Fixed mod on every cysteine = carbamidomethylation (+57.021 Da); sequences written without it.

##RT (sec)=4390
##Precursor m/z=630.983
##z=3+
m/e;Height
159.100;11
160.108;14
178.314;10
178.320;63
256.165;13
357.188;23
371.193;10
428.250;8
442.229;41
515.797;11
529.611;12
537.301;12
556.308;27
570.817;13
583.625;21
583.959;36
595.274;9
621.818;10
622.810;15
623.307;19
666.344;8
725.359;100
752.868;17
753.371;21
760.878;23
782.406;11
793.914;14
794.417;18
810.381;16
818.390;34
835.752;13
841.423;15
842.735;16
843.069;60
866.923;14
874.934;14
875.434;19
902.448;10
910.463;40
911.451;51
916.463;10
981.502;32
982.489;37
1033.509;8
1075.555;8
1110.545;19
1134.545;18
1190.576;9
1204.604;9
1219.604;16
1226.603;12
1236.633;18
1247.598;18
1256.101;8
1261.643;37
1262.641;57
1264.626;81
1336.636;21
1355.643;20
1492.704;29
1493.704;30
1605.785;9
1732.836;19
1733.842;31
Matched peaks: z1 at 159.100, c2 at 160.108, b3 at 256.165, b4 at 371.193, b5 at 442.229, z4 at 537.301, c6 at 556.308, y15^3+ at 583.625, y15^3+ isotope at 583.959, z5 at 666.344, y12^2+ at 725.359, z13^2+ at 752.868, z13^2+ isotope at 753.371, y13^2+ at 760.878, c8 at 782.406, z14^2+ at 810.381, y14^2+ at 818.390, z15^2+ at 866.923, y15^2+ at 874.934, y15^2+ isotope at 875.434, z16^2+ at 902.448, z7 at 910.463, c9 at 911.451, z8 at 981.502, c10 at 982.489, z9 at 1110.545, c12 at 1226.603, z11 at 1336.636, c13 at 1355.643, c14 at 1492.704, c14 isotope at 1493.704, c15 at 1605.785, z15 at 1732.836, c16 at 1733.842
Proposed peptide: AALDAPEPEAFPEHLQR
How sure: 0.99
Mods: none
Chemical formula: C84H127N23O27
Calculated monoisotopic mass: 1889.9272 Da
Matched intensity: 57%
Bond coverage: 14 of 16
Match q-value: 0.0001

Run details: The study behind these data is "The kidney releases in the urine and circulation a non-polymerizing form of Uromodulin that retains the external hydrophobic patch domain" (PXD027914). Sample conditions: organism: Homo sapiens; method: Orbitrap Fusion Lumos, trypsin digest, EThcD. enzyme=trypsin. The data were collected using EThcD fragmentation.